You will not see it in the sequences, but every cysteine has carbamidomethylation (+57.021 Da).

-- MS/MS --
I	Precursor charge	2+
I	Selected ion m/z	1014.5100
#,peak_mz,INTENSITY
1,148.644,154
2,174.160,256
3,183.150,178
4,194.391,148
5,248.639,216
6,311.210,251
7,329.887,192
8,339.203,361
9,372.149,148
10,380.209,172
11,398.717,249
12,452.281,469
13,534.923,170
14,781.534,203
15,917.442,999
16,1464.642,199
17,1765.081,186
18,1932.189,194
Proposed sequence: GAPIIIADCTVPEGDLAGMK (prob. 60%) or something unlisted (prob. 40%)
Peak labels: 917.442 [y_9], 339.203 [b_4], 452.281 [b_5], 311.210 [a_4]

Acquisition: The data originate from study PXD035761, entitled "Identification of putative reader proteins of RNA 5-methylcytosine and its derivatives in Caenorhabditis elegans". The specimen is from Caenorhabditis elegans. Conditions of this sample: material: whole worm lysate, RNA bait pulldown; time: gravid adult; medium: NGM plates with E. coli HB101. Enzymatic digestion was performed using trypsin. Instrument for these spectra: Q Exactive. Processing: isotope clusters collapsed and converted to charge 1; other peaks left as measured.